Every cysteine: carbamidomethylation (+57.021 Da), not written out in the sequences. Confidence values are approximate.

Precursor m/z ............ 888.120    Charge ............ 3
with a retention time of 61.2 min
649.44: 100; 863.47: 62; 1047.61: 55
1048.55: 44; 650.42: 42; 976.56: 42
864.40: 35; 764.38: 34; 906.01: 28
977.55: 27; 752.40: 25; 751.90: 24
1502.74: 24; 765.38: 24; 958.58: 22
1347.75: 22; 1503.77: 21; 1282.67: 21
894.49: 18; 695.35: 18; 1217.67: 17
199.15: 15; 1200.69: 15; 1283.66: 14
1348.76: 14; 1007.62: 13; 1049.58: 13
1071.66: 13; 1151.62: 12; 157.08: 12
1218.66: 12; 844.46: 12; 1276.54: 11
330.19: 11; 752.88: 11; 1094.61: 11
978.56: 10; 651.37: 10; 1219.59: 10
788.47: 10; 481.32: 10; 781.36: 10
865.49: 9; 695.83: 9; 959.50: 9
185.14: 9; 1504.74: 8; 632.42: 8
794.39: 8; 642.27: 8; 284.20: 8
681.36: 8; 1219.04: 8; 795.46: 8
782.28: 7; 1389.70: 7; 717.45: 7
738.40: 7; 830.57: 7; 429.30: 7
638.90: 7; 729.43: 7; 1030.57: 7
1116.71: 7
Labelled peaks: 649.44 [y6+]; 863.47 [y8+]; 1047.61 [y10+]; 1048.55 [y10+ M+1]; 650.42 [y6+ M+1]; 976.56 [y9+]; 864.40 [y8+ M+1]; 764.38 [y7+]; 977.55 [y9+ M+1]; 751.90 [b14++]; 1502.74 [b14+]; 958.58 [y9-H2O+]; 1503.77 [b14+ M+1]; 1282.67 [b12+]; 894.49 [b8+]; 1217.67 [y12+]; 199.15 [a2+]; 1200.69 [y12-NH3+]; 1283.66 [b12+ M+1]; 1007.62 [b9+]; 1151.62 [b11+]; 1094.61 [b10+]; 481.32 [y4+]; 632.42 [y6-NH3+]; 642.27 [b12++]; 284.20 [b3+]; 1219.04 [y23++]; 795.46 [b7+]; 1030.57 [y10-NH3+]
Suggested sequence: LIGMDQHVLSGMYGIAIVDPANGYK [99%]
Modified residues: none | Explained intensity: 64% | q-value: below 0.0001 | Protein: Copper-containing nitrite reductase (Nmar_1667, A9A1P8) | Protein's organism: Nitrosopumilus maritimus

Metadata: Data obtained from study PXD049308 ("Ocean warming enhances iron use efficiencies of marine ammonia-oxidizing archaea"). The material is from Nitrosopumilus maritimus SCM1. Conditions of this sample: strain: SCM1; material: whole cells; medium: trace metal clean medium with 1 mM ammonia. Proteins were cut into peptides with trypsin. Spectrometer: Orbitrap Fusion. Fragment tolerance: 0.5 m/z.